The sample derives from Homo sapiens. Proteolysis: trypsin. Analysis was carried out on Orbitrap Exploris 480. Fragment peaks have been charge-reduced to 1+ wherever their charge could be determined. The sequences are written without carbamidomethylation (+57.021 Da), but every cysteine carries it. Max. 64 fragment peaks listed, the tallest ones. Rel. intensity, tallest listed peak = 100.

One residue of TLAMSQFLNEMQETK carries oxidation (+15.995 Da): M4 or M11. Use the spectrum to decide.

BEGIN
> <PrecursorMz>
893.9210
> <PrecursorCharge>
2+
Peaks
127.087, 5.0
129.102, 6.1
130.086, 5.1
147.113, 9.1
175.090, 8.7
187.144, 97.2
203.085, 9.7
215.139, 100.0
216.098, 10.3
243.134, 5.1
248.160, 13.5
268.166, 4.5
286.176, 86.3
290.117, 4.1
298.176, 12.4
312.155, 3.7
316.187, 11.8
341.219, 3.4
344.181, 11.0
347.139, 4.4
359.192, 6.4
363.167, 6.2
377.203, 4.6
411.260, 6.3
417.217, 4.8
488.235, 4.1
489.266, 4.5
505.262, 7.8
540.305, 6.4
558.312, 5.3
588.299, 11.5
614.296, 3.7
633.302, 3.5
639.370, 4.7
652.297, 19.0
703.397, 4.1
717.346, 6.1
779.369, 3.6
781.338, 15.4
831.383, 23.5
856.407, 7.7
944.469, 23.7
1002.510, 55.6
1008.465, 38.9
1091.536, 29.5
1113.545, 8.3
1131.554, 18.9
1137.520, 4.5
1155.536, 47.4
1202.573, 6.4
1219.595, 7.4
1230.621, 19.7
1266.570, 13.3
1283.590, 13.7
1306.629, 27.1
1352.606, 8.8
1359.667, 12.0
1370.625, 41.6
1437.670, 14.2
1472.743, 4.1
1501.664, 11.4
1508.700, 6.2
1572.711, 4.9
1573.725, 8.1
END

The assignment to M11 agrees with y8 at 1008.465, y9 at 1155.536 and y11 at 1370.625, while the assignment to M4 does not. With the modification at M11, the peptide reads TLAMSQFLNEM[Oxidation]QETK.

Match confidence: almost certain
Annotation: 215.139 is b2; 187.144 is a2; 286.176 is b3; 1155.536 is y9; 1370.625 is y11; 1008.465 is y8; 1091.536 is y9-CH4SO; 1306.629 is y11-CH4SO; 944.469 is y8-CH4SO; 831.383 is y7-CH4SO; 652.297 is y5; 781.338 is y6; 1437.670 is y12-CH4SO; 1283.590 is y10; 248.160 is y2; 1266.570 is y10-NH3; 588.299 is y5-CH4SO; 1501.664 is y12; 216.098 is int SQ; 203.085 is int AM; 147.113 is y1; 1352.606 is y11-H2O; 175.090 is int AM-CO; 1573.725 is y13 iso1; 505.262 is y4; 1219.595 is y10-CH4SO; 359.192 is y3-H2O; 1508.700 is y13-CH4SO; 363.167 is int SQF; 717.346 is y6-CH4SO; 129.102 is y1-H2O; 130.086 is y1-NH3; 1572.711 is y13; 417.217 is b4; 377.203 is y3; 268.166 is b3-H2O; 1137.520 is y9-H2O; 347.139 is int MSQ; 488.235 is y4-NH3; 290.117 is int AMS; 614.296 is b6-H2O; 779.369 is b7